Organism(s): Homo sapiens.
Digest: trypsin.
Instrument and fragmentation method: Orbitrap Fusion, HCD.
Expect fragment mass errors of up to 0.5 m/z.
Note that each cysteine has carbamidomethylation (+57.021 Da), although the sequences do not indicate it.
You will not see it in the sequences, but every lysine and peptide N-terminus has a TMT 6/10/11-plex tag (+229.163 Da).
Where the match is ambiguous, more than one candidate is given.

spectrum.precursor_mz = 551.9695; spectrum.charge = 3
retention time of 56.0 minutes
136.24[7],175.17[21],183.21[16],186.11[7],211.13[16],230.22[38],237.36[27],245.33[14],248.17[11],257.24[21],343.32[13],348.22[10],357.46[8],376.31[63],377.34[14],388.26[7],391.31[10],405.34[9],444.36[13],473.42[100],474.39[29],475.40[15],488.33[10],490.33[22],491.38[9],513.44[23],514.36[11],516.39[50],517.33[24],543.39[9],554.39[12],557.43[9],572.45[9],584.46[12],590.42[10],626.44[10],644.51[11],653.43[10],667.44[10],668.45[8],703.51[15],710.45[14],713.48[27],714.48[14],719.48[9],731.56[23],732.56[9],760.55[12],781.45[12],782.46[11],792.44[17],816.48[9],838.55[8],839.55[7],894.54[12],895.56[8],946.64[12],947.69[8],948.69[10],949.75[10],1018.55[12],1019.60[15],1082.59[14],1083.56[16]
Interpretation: LM[Oxidation]YGQEDVPK, 0.99
Theoretical neutral mass: 1652.8849 Da; Mass error: +1.0 ppm; Share of listed intensity explained: 34%; Backbone bonds with an ion: 8 of 9; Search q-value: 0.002; Taxon: Homo sapiens
Peak annotations:
136.24[7] <immonium Y>,175.17[21] <?>,183.21[16] <?>,186.11[7] <?>,211.13[16] <?>,230.22[38] <?>,237.36[27] <y2^2+>,245.33[14] <?>,248.17[11] <?>,257.24[21] <?>,343.32[13] <b1>,348.22[10] <?>,357.46[8] <?>,376.31[63] <y1>,377.34[14] <y1 isotope>,388.26[7] <?>,391.31[10] <?>,405.34[9] <?>,444.36[13] <?>,473.42[100] <y2>,474.39[29] <y2 isotope>,475.40[15] <?>,488.33[10] <?>,490.33[22] <b2>,491.38[9] <b2 isotope>,513.44[23] <?>,514.36[11] <?>,516.39[50] <?>,517.33[24] <?>,543.39[9] <?>,554.39[12] <?>,557.43[9] <?>,572.45[9] <y3>,584.46[12] <?>,590.42[10] <?>,626.44[10] <?>,644.51[11] <?>,653.43[10] <b3>,667.44[10] <?>,668.45[8] <?>,703.51[15] <?>,710.45[14] <b4>,713.48[27] <?>,714.48[14] <?>,719.48[9] <?>,731.56[23] <?>,732.56[9] <?>,760.55[12] <?>,781.45[12] <?>,782.46[11] <?>,792.44[17] <?>,816.48[9] <y5>,838.55[8] <b5>,839.55[7] <?>,894.54[12] <?>,895.56[8] <?>,946.64[12] <?>,947.69[8] <?>,948.69[10] <?>,949.75[10] <?>,1018.55[12] <?>,1019.60[15] <?>,1082.59[14] <b7>,1083.56[16] <?>